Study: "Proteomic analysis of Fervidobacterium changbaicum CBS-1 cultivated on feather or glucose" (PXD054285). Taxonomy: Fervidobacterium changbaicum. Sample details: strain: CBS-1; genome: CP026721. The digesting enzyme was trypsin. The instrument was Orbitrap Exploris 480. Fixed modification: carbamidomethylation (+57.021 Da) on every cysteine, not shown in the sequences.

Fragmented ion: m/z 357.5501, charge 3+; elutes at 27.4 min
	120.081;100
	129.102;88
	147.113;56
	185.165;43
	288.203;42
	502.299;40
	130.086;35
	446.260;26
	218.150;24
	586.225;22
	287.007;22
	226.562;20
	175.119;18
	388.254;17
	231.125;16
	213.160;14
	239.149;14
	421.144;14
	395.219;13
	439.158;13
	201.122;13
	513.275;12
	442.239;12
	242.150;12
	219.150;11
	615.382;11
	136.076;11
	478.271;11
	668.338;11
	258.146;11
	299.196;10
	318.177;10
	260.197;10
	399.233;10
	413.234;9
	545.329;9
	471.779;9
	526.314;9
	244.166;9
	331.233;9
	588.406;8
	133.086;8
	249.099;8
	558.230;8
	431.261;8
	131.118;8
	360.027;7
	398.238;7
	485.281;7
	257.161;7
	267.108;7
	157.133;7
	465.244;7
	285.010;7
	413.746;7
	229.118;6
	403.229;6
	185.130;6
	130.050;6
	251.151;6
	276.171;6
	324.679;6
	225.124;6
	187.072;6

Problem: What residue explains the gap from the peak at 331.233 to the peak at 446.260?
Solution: Subtraction gives 115.027, which matches the residue mass of aspartate (D) (115.027).

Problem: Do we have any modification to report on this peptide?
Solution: Modifications to report: none.

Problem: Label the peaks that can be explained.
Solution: 147.113 (y1), 218.150 (y2), 331.233 (y3), 446.260 (y4), 545.329 (y5), 398.238 (y7²⁺), 276.171 (b2), 413.234 (b3), 526.314 (b4), 129.102 (y1-H2O), 130.086 (y1-NH3), 201.122 (y2-NH3), 395.219 (b3-H2O), 465.244 (internal HLVD), 120.081 (imm. F)

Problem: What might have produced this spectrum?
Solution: FKHLVDIAK
Confidence in the match: 0.99
Other contenders: none close

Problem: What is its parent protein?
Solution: ABC transporter permease (CBS1_04830, A0ABX5QRX3), residues 329 to 337.

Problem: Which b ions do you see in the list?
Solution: b2, b3 and b4.

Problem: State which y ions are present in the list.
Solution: y1, y2, y3, y4, y5 and y7.

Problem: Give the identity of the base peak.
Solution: Ion: imm. F. m/z: 120.081. Corresponds to the immonium ion of phenylalanine.